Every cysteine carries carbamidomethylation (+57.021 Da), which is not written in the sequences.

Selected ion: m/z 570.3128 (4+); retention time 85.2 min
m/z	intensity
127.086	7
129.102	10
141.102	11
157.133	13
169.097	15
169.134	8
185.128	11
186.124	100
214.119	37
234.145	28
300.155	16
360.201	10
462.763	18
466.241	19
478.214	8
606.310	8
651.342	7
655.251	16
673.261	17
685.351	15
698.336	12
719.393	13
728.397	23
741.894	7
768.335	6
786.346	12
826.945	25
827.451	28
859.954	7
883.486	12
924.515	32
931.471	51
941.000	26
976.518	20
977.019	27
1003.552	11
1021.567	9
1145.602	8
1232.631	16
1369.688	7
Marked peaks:
- y1-H2O, 129.102
- int(IA-CO), 157.133
- int(IA), 185.128
- a2, 186.124
- b2, 214.119
- y2, 234.145
- int(IAD), 300.155
- y6^2+, 360.201
- y8^2+, 466.241
- y4, 478.214
- y5, 606.310
- y18^3+, 651.342
- y12^2+, 685.351
- int(PDLKED), 698.336
- y6, 719.393
- y13^2+, 741.894
- y15^2+, 826.945
- y15^2+ isotope, 827.451
- y16^2+, 883.486
- y8, 931.471
- y17^2+, 941.000
- y18^2+, 976.518
- y18^2+ isotope, 977.019
- y10, 1145.602
- y11, 1232.631
- y12, 1369.688
Candidates:
* NVIADIGLLHSTIPDLKEDSK (prob. 0.99)
Modifications: none
Calculated monoisotopic mass: 2277.2216 Da
Error: +0.2 ppm
Backbone bonds with an ion: 14 of 20
Taxon: Toxoplasma gondii
Neutral mass: 2277.222 Da
Order not fixed by the main ion series: N1-V2, G7-L8, T12-I13, P14-D15, E18-D19, S20-K21
Likely also present: HM(ox)TGETLPVFSSFLK/3 at m/z 570.62, with b6 673.261, y6 728.397, b7 786.346, y8 924.515

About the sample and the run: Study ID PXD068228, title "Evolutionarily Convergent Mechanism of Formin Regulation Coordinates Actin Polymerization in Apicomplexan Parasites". The material is from Toxoplasma gondii ME49. Sample details: strain: ME49; extract: in-gel tryptic digest. For digestion, trypsin was used. What were the spectra measured on? Orbitrap Eclipse.